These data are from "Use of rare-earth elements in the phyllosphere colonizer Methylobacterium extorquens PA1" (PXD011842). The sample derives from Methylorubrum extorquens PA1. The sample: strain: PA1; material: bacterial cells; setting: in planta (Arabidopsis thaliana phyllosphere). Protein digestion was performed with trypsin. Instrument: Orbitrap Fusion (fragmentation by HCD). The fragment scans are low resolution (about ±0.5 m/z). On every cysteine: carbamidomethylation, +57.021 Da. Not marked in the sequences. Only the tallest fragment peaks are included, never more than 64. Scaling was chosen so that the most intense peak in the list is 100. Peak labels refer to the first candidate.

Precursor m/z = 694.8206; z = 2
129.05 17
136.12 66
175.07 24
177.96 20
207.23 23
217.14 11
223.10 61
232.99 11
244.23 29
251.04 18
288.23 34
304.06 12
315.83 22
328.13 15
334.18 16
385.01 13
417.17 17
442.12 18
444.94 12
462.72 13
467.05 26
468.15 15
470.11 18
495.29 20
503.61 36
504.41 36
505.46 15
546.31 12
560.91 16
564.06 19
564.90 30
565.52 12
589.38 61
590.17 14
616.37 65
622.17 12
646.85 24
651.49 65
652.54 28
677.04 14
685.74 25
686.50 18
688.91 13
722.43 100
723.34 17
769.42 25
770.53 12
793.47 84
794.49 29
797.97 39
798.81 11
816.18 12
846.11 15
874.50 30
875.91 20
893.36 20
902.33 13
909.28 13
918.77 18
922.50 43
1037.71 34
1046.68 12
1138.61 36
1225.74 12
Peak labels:
175.07  y1
288.23  y2
417.17  y3
504.41  y4
651.49  y5
722.43  y6
793.47  y7
922.50  y8
1037.71  y9
1138.61  y10
1225.74  y11
251.04  b2
467.05  b4
232.99  b2-H2O
334.18  b3-H2O
223.10  a2
685.74  p-H2O^2
505.46  y4 M+1
652.54  y5 M+1
723.34  y6 M+1
794.49  y7 M+1
Possible sequences:
1) YSTDEAAFSEIR (confidence 99%)
Molecular formula: C60H89N15O23 | Monoisotopic mass: 1387.6256 Da | Precursor mass error: +0.8 ppm | Intensity explained: 45% | Protein: Glutathione S-transferase N-terminal domain-containing protein (KEC54_27835, A0AAX3WF85) | Taxon: Methylorubrum extorquens | Stretches of unproven order: none